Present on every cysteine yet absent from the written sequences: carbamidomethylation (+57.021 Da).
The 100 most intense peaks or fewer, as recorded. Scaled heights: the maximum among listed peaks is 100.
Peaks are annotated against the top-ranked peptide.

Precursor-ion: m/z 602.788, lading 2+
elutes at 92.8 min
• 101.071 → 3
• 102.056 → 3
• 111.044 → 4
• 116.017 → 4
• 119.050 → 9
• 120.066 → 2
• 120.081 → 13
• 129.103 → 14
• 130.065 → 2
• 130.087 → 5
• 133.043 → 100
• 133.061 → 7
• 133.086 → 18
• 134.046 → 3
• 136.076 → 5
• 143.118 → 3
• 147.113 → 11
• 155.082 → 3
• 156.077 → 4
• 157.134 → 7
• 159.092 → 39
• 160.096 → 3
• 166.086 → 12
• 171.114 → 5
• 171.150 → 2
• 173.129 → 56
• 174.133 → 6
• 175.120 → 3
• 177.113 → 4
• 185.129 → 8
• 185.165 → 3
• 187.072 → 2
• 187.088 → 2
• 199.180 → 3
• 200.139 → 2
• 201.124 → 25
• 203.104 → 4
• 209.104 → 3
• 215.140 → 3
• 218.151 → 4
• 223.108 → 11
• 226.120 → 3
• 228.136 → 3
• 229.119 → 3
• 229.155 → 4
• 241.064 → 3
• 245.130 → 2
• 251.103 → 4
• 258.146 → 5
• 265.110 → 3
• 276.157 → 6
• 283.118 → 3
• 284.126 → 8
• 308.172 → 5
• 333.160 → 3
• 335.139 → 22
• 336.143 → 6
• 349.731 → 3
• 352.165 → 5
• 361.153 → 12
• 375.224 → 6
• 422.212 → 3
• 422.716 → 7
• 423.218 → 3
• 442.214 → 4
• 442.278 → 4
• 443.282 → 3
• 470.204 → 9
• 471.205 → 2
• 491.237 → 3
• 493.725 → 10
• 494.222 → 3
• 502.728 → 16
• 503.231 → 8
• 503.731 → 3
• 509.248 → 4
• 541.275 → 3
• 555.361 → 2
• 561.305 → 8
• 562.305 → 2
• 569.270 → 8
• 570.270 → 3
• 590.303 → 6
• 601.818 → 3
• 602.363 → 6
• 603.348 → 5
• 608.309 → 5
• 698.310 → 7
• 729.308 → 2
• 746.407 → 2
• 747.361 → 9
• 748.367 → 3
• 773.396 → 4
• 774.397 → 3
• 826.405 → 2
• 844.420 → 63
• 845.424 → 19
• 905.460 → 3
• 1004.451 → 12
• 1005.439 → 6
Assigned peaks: y1 +K 147.113, y2 +E 276.157, y3 +V 375.224, y4 +W 561.305, y6 +GE 747.361, y7 +P 844.420, y7 2+ 422.716, y8 +C 1004.451, y8 2+ 502.728, b2 +SL 201.124, b3 +C 361.153, y1-H2O 129.103, y1-NH3 130.087, y2-H2O 258.146, y7-H2O 826.405, y8-H2O 2+ 493.725, a2 173.129, a3 333.160, internal-PGE 284.126, internal-PGEW 470.204, internal-PGEWV 569.270, internal-PGEWVE 698.310, immonium E 102.056, immonium C(cam) 133.043, immonium W 159.092, immonium C(cam) isotope 134.046, immonium W isotope 160.096, a2 isotope 174.133, y7 2+ isotope 423.218, internal-PGEW isotope 471.205, y8-H2O 2+ isotope 494.222, y8 2+ isotope 503.231, y8 2+ 2nd isotope 503.731, y4 isotope 562.305, internal-PGEWV isotope 570.270, y6 isotope 748.367, y7 isotope 845.424
Peptide call: SLCPGEWVEK
Reliability: 99%
Next best: n/a
Chemical formula: C53H81N13O17S; Matched intensity: 63%; Backbone bonds with an ion: 7 of 9; Stretches of unproven order: S1-L2, G5-E6

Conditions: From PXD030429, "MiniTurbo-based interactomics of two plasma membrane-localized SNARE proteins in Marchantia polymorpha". This sample is of Marchantia polymorpha origin. The digestion used trypsin. Spectra from Q Exactive, fragmentation method HCD.